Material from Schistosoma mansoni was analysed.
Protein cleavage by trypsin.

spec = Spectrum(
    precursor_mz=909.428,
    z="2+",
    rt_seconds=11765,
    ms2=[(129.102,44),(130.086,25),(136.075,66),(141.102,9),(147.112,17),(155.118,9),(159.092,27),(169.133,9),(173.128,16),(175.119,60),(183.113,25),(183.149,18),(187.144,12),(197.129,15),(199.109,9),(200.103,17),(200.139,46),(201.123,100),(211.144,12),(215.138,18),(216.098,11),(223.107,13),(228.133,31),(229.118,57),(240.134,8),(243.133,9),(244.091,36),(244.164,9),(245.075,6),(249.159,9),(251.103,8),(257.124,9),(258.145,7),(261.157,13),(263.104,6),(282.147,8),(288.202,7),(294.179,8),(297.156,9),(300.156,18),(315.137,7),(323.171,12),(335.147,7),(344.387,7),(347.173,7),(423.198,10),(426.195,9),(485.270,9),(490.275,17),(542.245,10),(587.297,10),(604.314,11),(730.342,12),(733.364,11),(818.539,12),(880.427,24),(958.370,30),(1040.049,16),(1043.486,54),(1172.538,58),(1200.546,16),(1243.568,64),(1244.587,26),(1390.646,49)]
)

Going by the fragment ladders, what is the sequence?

Charge 2+ and m/z 909.428 put the neutral mass of the precursor at 1816.841 Da.

With water plus a proton (19.018) as the starting point, the y ladder from the C-terminus reads:
y1 175.119: +156.101 = R
y? 490.275: +315.156 = an open gap
y? 604.314: +114.039 = N
y? 733.364: +129.050 = E
y? 880.427: +147.063 = F
y? 1043.486: +163.059 = Y
y? 1172.538: +129.052 = E
y? 1243.568: +71.030 = A
y? 1390.646: +147.078 = F
From the last y ion to the intact peptide (MH+): 427.20 = an open gap

The b-ion series, read from the N-terminus, with a start of 1.007 (one proton):
b2 229.118: +228.111 = a gap, perhaps D + L/I, or E + V, or M + P
b3 300.156: +71.038 = A

Across the two ladders, b 300.156 to the complement of y 1390.646: 128.05 = Q

Putting the steps together: <228.111>AQFAEYFEN<315.156>R. This is not a full sequence.

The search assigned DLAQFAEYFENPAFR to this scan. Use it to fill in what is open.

228.111 Da is DL, whose residues add up to 228.111.
315.156 Da is PAF, whose residues add up to 315.158.
Peptide mass: 1816.842 Da (calculated).

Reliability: very strong
Labelled peaks:
y1	175.119
y4	490.275
y5	604.314
y6	733.364
y7	880.427
y8	1043.486
y9	1172.538
y10	1243.568
y11	1390.646
b2	229.118
b3	300.156
y5-NH3	587.297
b3-H2O	282.147
a2	201.123
int(AQ)	200.103
int(EN-CO)	216.098
int(EN)	244.091
int(AQF)	347.173
imm(Y)	136.075